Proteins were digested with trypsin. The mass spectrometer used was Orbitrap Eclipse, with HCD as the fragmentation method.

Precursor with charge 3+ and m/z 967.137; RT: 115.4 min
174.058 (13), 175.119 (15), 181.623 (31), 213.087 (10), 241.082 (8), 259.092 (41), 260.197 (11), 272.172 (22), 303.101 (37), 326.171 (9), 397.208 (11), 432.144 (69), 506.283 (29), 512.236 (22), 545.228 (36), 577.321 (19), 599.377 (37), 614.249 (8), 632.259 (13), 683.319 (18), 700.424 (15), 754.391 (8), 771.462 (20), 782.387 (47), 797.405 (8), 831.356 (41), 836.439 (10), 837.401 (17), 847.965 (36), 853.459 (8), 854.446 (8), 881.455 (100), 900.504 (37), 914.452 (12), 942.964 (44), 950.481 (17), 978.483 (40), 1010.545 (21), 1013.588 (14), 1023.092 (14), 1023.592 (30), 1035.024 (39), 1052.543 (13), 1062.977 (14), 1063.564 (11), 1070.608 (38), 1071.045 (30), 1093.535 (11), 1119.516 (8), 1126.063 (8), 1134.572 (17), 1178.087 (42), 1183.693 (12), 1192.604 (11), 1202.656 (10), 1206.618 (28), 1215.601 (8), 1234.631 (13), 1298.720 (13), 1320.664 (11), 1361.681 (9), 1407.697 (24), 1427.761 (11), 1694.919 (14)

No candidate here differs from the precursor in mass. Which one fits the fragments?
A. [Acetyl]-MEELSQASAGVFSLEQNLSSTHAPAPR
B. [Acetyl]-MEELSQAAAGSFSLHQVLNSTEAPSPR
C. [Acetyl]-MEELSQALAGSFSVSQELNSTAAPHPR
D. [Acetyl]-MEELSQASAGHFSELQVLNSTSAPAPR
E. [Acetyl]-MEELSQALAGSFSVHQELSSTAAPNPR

The answer is C. The matched b and y ions number 14 for A, 12 for B, 24 for C, 12 for D and 17 for E.

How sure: 99%
Peak annotations: b3 = 432.144; y18^2 = 942.964; y23^2 = 1178.087; int EE = 259.092; b7 = 831.356; y19^2 = 978.483; y20^2 = 1035.024; b2 = 303.101; b4 = 545.228; y4 = 506.283; y13 = 1407.697; y2 = 272.172; y5 = 577.321; y9 = 950.481; y22^2 = 1134.572; y1 = 175.119; y24^2 = 1234.631; b5 = 632.259; b1 = 174.058; y17^2 = 914.452; y10 = 1063.564; y12 = 1320.664; y11 = 1192.604; y8 = 836.439; b5-18 = 614.249; y15^2 = 797.405; y22-17^2 = 1126.063; int EE-18 = 241.082
Likely also present: MHISDVVVPDLPGLEDLGIEATPLELK [z=3] - y2 = 260.197; y5 = 599.377; b6 = 683.319; y6 = 700.424; y7 = 771.462; b7 = 782.387; b8 = 881.455; y8 = 900.504; y9 = 1013.588; y10 = 1070.608; b10 = 1093.535; y11 = 1183.693; b11 = 1206.618; y12 = 1298.720; y13 = 1427.761; y16 = 1694.919